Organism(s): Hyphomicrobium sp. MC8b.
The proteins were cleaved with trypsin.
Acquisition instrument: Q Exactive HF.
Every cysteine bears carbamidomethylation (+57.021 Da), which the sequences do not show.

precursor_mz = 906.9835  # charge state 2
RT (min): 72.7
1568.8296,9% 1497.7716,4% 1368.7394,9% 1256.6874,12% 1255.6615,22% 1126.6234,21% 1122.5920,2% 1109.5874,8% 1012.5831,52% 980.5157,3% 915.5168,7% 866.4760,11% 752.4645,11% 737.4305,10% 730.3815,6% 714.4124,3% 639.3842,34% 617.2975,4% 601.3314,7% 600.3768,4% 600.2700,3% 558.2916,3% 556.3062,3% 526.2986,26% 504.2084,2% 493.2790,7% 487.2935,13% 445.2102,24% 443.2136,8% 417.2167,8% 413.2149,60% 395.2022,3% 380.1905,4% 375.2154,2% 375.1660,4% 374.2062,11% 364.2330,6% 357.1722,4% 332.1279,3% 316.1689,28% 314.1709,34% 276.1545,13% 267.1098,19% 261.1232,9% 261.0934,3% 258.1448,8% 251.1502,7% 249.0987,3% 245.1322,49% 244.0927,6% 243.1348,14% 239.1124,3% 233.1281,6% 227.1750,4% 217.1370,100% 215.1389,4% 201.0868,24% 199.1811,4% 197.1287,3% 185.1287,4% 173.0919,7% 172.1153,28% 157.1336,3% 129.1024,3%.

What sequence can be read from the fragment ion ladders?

Charge 2+ and m/z 906.9835 put the neutral mass of the precursor at 1811.952 Da.

y ladder as read from the C-terminus, with water plus a proton (19.018) as the base:
y2 276.1545: +257.1367 = a gap (could be E + K, or R + T, in either order)
y3 413.2149: +137.0604 = H
y4 526.2986: +113.0837 = L/I
y5 639.3842: +113.0856 = L/I
y6 752.4645: +113.0803 = L/I
y7 915.5168: +163.0523 = Y
y8 1012.5831: +97.0663 = P
y9 1126.6234: +114.0403 = N
y10 1255.6615: +129.0381 = E
y11 1368.7394: +113.0779 = L/I
y12 1497.7716: +129.0322 = E
Last y ion to whole peptide (MH+): 315.19 = a stretch that the mass alone does not identify

b series, N-terminal end first, starting from the mass of a proton (1.007):
b2 245.1322: +244.1249 = a gap (could be F + P, or L/I + M, in either order)
b3 316.1689: +71.0367 = A
b4 445.2102: +129.0413 = E
b5 558.2916: +113.0814 = L/I

From these steps alone: [244.1249]AELENPYLLLH[257.1367]. L stands for leucine or isoleucine, which have the same mass.

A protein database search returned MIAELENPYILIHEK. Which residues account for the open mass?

244.1249 = MI (calculated 244.125)
257.1367 = EK (calculated 257.138)
Total: 1811.949 Da calculated, 1811.952 Da from the precursor.

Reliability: almost certain
What each peak is:
m/z 217.1370: a2
m/z 413.2149: y3
m/z 1012.5831: y8
m/z 245.1322: b2
m/z 639.3842: y5
m/z 314.1709: internal IAE
m/z 316.1689: b3
m/z 526.2986: y4
m/z 445.2102: b4
m/z 201.0868: internal AE
m/z 1255.6615: y10
m/z 1126.6234: y9
m/z 267.1098: internal HE
m/z 243.1348: internal EL
m/z 487.2935: internal PYIL
m/z 276.1545: y2
m/z 374.2062: internal PYI
m/z 752.4645: y6
m/z 737.4305: internal PYILIH
m/z 1568.8296: y13
m/z 1368.7394: y11
m/z 261.1232: internal PY
m/z 258.1448: y2-H2O
m/z 417.2167: a4
m/z 1109.5874: y9-NH3
m/z 443.2136: internal AELE
m/z 251.1502: internal IH
m/z 173.0919: internal AE-CO
m/z 493.2790: internal LIHE
m/z 915.5168: y7
m/z 244.0927: internal EN
m/z 364.2330: internal LIH
m/z 233.1281: internal PY-CO
m/z 227.1750: internal IL
m/z 185.1287: internal IA
m/z 215.1389: internal EL-CO
m/z 375.1660: internal NPY
m/z 1497.7716: y12
m/z 380.1905: internal IHE
m/z 600.3768: internal PYILI
m/z 199.1811: internal IL-CO
m/z 558.2916: b5
m/z 239.1124: internal HE-CO
m/z 395.2022: y3-H2O
m/z 129.1024: y1-H2O
m/z 157.1336: internal IA-CO
m/z 249.0987: internal HE-H2O
m/z 504.2084: internal ENPY